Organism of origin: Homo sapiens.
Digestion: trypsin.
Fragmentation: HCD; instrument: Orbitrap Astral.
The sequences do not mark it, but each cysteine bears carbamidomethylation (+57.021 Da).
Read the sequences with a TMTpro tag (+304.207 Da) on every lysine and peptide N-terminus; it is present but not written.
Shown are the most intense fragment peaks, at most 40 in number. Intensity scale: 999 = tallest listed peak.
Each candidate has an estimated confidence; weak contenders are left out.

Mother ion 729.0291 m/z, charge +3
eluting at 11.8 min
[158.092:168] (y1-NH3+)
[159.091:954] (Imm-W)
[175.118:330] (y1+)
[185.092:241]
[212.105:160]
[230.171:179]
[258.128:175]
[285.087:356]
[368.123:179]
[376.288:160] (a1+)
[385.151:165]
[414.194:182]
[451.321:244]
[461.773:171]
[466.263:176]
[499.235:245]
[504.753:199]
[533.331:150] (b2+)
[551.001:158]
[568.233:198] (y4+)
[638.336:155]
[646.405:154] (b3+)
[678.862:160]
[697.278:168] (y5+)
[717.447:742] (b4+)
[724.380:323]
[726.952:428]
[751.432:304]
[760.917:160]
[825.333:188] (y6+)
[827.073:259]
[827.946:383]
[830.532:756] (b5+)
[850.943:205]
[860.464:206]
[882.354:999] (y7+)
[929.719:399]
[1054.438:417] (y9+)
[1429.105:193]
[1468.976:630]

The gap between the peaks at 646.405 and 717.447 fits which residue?
The observed gap, 71.042, agrees with the residue mass of alanine (A), 71.037.

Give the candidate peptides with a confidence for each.
1. VELALWDTAGQEDYDR 0.99

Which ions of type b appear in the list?
b2, b3, b4 and b5.

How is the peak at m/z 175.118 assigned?
The ion y1+ gives the peak at m/z 175.118; it corresponds to the last residue (R), charge 1+.